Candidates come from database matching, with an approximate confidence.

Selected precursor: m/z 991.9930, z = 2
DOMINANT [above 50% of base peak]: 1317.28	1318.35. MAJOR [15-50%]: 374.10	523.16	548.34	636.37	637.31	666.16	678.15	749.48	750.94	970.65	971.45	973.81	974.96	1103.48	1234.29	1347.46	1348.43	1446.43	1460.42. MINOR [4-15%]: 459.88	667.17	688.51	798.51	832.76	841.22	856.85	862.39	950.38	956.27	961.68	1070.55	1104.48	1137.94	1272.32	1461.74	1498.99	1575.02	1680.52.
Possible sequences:
* [Delta:H(2)C(2)]-LYAYEPADTALLLDNM[Oxidation]K (0.85)
PTMs: an acetaldehyde adduct on the N-terminus and oxidation on M16
Bonds covered: 8 of 16
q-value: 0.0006
Species: Homo sapiens
Measured neutral mass: 1981.971 Da
Marked peaks: [(1317.28, "y12"), (1318.35, "y12 iso1"), (1446.43, "y13"), (523.16, "y4"), (1234.29, "b11"), (666.16, "b5"), (374.10, "b3"), (1103.48, "b10-H2O"), (1460.42, "b13"), (636.37, "y5"), (1347.46, "b12"), (667.17, "b5 iso1"), (1680.52, "y15"), (1104.48, "b10-H2O iso1"), (862.39, "y7"), (841.22, "y15++")]

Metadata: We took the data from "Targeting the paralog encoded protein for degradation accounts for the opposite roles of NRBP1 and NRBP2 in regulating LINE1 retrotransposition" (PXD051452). The sample was sourced from Homo sapiens. The sample: strain: MCF-7; material: cells; extract: immunoprecipitate, in-gel trypsin digest. Proteolytic enzyme: trypsin. The fragment scans are low resolution (about ±0.5 m/z).